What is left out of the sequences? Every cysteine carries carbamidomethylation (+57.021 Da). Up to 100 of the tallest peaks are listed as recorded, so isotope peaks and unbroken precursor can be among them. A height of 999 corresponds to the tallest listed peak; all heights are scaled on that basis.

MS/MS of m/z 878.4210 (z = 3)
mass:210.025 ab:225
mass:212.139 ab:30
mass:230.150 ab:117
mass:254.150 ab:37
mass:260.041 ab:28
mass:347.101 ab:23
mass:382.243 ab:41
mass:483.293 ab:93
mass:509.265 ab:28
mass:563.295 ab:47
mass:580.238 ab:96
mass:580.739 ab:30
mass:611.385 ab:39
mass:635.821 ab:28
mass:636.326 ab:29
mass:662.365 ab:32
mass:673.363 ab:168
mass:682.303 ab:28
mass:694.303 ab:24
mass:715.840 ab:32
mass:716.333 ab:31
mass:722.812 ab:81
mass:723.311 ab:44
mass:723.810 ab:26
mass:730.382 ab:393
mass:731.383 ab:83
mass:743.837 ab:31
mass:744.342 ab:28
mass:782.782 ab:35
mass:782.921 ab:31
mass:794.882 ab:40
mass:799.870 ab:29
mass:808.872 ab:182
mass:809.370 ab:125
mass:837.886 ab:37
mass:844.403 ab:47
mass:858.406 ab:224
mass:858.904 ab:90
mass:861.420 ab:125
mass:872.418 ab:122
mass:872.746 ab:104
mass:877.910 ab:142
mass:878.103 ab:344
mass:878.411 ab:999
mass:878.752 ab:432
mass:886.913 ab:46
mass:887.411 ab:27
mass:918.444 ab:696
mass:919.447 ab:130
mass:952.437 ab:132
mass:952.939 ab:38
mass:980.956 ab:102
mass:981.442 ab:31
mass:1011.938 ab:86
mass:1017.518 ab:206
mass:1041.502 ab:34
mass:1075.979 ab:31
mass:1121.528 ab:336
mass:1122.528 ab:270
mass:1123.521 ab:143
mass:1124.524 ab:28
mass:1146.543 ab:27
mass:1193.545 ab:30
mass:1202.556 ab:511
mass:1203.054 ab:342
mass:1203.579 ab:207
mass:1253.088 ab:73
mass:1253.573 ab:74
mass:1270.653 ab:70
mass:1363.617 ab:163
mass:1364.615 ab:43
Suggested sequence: KTPGVKPCESSVCGEVGMGPSSLNR - 99%
Theoretical neutral mass: 2632.2407 Da
Precursor mass error: +0.2 ppm
Explained intensity: 58%
Bonds covered: 12 of 24
Species: Homo sapiens
Observed mass: 2632.241 Da
Fragment ions: 212.139 b2-18, 230.150 b2, 254.150 int(PGV), 347.101 int(CGE), 382.243 int(PGVK), 483.293 b5, 509.265 y10^2, 611.385 b6, 635.821 b12^2, 636.326 b12^2 13C, 673.363 y6, 682.303 y13^2, 715.840 b13^2, 730.382 y7, 731.383 y7 13C, 799.870 b15-18^2, 808.872 b15^2, 809.370 b15^2 13C, 844.403 y8-17, 858.406 b16^2, 858.904 b16^2 13C, 861.420 y8, 872.418 prec-18^3, 872.746 prec-18^3 13C, 886.913 b17^2, 887.411 b17^2 13C, 918.444 y9, 919.447 y9 13C, 952.437 b18^2, 952.939 b18^2 13C, 980.956 b19^2, 1011.938 y19^2, 1017.518 y10, 1075.979 y20^2, 1146.543 y11, 1193.545 y23-18^2, 1202.556 y23^2, 1203.054 y23^2 13C, 1203.579 y12, 1253.088 y24^2, 1270.653 b12, 1363.617 y13, 1364.615 y13 13C

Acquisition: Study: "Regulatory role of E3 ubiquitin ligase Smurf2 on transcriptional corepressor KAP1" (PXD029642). Sampled organism(s): Homo sapiens. Experimental condition: strain: HEK293T; material: cells; genotype: FLAG-KAP1 overexpression. The digestion used trypsin. Which instrument and fragmentation? Q Exactive and HCD.